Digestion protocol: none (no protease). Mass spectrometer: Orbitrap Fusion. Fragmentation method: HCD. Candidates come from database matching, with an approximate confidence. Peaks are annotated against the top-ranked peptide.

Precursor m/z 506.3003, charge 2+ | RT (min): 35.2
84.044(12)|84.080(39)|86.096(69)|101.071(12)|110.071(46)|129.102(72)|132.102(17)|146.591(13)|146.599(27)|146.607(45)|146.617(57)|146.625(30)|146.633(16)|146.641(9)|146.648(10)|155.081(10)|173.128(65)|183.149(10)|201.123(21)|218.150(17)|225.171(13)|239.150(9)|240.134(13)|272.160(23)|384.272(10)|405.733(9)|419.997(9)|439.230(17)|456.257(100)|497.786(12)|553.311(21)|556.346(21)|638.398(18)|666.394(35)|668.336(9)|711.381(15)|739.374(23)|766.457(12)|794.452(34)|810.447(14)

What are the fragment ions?
218.150 = y2, 556.346 = y5, 456.257 = b4, 553.311 = b5, 666.394 = b6, 794.452 = b7, 201.123 = y2-NH3, 439.230 = b4-NH3, 638.398 = a6, 766.457 = a7, 497.786 = p-NH3++, 84.044 = Imm-Q-NH3, 84.080 = Imm-K-NH3, 86.096 = Imm-L/I, 101.071 = Imm-Q

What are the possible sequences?
RLADPLQKA
Conf.: near certain, 98%

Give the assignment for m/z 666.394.
m/z 666.394 is identified as b6, representing the first 6 residues (RLADPL), charge 1+.